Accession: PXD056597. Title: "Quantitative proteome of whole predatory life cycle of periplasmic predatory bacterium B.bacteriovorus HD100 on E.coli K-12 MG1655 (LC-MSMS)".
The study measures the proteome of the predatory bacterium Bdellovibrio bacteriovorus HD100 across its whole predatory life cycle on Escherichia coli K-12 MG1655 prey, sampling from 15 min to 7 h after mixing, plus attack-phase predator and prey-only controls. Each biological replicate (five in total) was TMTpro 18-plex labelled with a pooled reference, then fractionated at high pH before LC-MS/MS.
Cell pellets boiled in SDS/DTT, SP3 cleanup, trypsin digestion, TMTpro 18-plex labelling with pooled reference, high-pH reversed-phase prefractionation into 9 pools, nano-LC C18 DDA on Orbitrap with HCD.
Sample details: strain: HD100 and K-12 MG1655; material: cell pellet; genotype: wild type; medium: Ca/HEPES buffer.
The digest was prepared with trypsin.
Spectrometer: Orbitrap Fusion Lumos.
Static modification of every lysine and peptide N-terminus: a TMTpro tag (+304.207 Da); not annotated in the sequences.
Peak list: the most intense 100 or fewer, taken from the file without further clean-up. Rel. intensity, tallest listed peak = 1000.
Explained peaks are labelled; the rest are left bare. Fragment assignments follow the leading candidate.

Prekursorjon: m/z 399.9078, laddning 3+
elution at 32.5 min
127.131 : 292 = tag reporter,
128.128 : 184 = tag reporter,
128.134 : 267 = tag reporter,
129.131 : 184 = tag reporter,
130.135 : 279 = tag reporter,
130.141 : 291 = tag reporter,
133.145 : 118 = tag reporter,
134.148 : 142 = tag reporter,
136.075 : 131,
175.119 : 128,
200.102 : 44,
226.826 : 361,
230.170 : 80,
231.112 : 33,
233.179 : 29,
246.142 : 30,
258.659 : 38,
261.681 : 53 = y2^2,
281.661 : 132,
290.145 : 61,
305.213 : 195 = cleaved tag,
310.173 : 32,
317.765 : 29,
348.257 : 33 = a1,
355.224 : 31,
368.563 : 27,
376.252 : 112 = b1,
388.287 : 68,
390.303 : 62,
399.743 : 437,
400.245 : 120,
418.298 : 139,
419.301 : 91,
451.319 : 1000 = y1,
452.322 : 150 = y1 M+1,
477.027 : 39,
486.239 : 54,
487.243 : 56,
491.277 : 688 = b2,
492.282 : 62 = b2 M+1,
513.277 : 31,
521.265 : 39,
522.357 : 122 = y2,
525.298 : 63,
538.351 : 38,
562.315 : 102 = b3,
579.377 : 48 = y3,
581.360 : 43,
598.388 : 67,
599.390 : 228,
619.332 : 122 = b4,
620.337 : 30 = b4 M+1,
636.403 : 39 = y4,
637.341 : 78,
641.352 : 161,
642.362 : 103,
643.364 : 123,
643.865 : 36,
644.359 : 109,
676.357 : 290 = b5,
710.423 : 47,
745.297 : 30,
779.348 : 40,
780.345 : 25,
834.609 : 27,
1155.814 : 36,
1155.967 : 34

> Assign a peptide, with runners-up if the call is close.
ADAGGAK [very high, 99%]

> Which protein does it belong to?
Protease HtpX homolog (htpX, Q6MNG9), residues 228 to 234.

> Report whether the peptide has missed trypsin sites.
Zero missed sites.

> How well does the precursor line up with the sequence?
m/z calculated: 399.9076. Resulting error: +0.4 ppm.